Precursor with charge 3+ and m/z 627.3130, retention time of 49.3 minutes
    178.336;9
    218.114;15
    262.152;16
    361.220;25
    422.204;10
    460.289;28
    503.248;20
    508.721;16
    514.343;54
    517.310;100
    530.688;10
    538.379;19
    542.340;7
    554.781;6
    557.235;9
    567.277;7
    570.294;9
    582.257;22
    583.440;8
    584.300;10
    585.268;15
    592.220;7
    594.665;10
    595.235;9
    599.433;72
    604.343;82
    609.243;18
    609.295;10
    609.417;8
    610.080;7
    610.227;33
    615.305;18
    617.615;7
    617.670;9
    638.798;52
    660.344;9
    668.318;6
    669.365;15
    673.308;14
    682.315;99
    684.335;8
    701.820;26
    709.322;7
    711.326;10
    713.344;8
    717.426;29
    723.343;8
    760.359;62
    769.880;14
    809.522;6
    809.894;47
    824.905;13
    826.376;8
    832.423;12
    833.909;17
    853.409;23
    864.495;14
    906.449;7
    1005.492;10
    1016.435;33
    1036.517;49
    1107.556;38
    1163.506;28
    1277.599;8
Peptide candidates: {"NVQLEDDMAFLSGVVSR": "high"}
Modified residues: none
Precursor error: +1.4 ppm
Intensity explained: 31%
Backbone bonds with an ion: 11 of 16
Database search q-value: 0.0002
Protein match: Probable manganese-dependent inorganic pyrophosphatase (ppaC, P65752)
Protein's organism: Staphylococcus aureus
Observed mass: 1878.917 Da
Termini: one end was not made by the enzyme
Order not fixed by the main ion series: N1-V2, D6-A9, S16-R17
Fragment ions:
    178.336;9 unknown
    218.114;15 unknown
    262.152;16 y2
    361.220;25 y3
    422.204;10 unknown
    460.289;28 y4
    503.248;20 unknown
    508.721;16 unknown
    514.343;54 unknown
    517.310;100 y5
    530.688;10 unknown
    538.379;19 unknown
    542.340;7 unknown
    554.781;6 unknown
    557.235;9 unknown
    567.277;7 b5-NH3
    570.294;9 unknown
    582.257;22 unknown
    583.440;8 unknown
    584.300;10 b5
    585.268;15 unknown
    592.220;7 unknown
    594.665;10 unknown
    595.235;9 unknown
    599.433;72 unknown
    604.343;82 y6
    609.243;18 unknown
    609.295;10 unknown
    609.417;8 unknown
    610.080;7 unknown
    610.227;33 unknown
    615.305;18 unknown
    617.615;7 unknown
    617.670;9 unknown
    638.798;52 unknown
    660.344;9 unknown
    668.318;6 unknown
    669.365;15 unknown
    673.308;14 unknown
    682.315;99 unknown
    684.335;8 unknown
    701.820;26 unknown
    709.322;7 unknown
    711.326;10 unknown
    713.344;8 y13++
    717.426;29 y7
    723.343;8 unknown
    760.359;62 unknown
    769.880;14 y14++
    809.522;6 unknown
    809.894;47 unknown
    824.905;13 y15-H2O++
    826.376;8 unknown
    832.423;12 unknown
    833.909;17 y15++
    853.409;23 unknown
    864.495;14 y8
    906.449;7 unknown
    1005.492;10 unknown
    1016.435;33 b9
    1036.517;49 unknown
    1107.556;38 unknown
    1163.506;28 b10
    1277.599;8 unknown

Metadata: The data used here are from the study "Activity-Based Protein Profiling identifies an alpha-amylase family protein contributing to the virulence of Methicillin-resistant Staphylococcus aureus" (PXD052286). The sample derives from Staphylococcus aureus. Activity-based protein profiling was used to find active retaining glycosidases in methicillin-resistant Staphylococcus aureus as possible drug targets. Live USA300 JE2 cells were labelled with a cocktail of three biotinylated glycosidase probes or with DMSO vehicle, in three biological replicates, and the probe-bound proteins were enriched on streptavidin and identified by LC-MS/MS. Candidate enzymes were then tested by CRISPRi silencing for growth, biofilm formation and virulence. Live cells labelled with biotinylated probes (2 µM) or DMSO, lysed in RIPA, streptavidin enrichment, on-bead trypsin digestion, C18 cleanup; nanoLC C18 60 min gradient, Orbitrap Exploris 480 DDA Top20; Proteome Discoverer 2.5. Digestion: trypsin. Peptide fragmentation: CID.